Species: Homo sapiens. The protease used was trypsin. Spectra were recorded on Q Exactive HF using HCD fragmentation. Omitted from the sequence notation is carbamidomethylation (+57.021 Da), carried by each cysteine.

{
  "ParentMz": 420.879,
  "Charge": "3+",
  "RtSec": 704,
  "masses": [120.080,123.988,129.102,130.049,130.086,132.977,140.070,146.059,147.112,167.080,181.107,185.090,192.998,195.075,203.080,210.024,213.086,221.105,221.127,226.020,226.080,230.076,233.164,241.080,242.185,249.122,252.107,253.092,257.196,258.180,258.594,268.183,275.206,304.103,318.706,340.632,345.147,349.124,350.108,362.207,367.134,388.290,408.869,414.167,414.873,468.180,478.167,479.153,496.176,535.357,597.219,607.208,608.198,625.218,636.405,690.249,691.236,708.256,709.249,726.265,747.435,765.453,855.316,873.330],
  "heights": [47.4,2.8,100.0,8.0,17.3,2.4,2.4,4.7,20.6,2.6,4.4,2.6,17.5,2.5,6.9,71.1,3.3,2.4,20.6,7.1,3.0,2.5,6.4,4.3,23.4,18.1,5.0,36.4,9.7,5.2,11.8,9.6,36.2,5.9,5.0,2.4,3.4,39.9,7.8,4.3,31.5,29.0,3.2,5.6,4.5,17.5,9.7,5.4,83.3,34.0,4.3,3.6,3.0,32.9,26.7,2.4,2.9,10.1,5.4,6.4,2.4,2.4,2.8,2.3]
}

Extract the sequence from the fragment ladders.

Converting the precursor at m/z 420.879 (3+) to neutral mass gives 1259.615 Da.

y ions read from the C-terminal end; the starting point is water plus a proton (19.018):
y1 147.112: +128.094 = K
y2 275.206: +128.094 = K
y3 388.290: +113.084 = L/I
y4 535.357: +147.067 = F
y5 636.405: +101.048 = T
y6 765.453: +129.048 = E
Interval from the last y ion to the full peptide (MH+): 495.17 = an unread stretch

b ions: N-terminus first, starting mass one proton (1.007):
b2 253.092: +252.085 = possibly D + H (order not shown)
b3 367.134: +114.042 = N
b4 496.176: +129.042 = E
b5 625.218: +129.042 = E
b6 726.265: +101.047 = T
b7 873.330: +147.065 = F
Delta mass, final b ion to full peptide (MH+ minus water): 369.28 = an unread stretch

That gives [252.085 Da]NEETFLKK; these steps do not settle the rest. L = Leu or Ile.

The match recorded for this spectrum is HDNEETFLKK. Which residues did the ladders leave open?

- HD: calculated 252.086, observed 252.085
Its calculated mass is 1259.615 Da, and the precursor gives 1259.615.

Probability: 99%
Peak labels:
- 147.112: y1
- 275.206: y2
- 388.290: y3
- 535.357: y4
- 268.183: y4²⁺
- 636.405: y5
- 318.706: y5²⁺
- 765.453: y6
- 253.092: b2
- 367.134: b3
- 496.176: b4
- 625.218: b5
- 726.265: b6
- 873.330: b7
- 129.102: y1-H2O
- 130.086: y1-NH3
- 257.196: y2-H2O
- 258.180: y2-NH3
- 747.435: y6-H2O
- 349.124: b3-H2O
- 350.108: b3-NH3
- 478.167: b4-H2O
- 479.153: b4-NH3
- 607.208: b5-H2O
- 708.256: b6-H2O
- 855.316: b7-H2O
- 468.180: a4
- 597.219: a5
- 414.873: precursor-H2O³⁺
- 221.127: int(TF-CO)
- 230.076: int(DN)
- 242.185: int(LK)
- 249.122: int(TF)
- 362.207: int(TFL)
- 120.080: imm(F)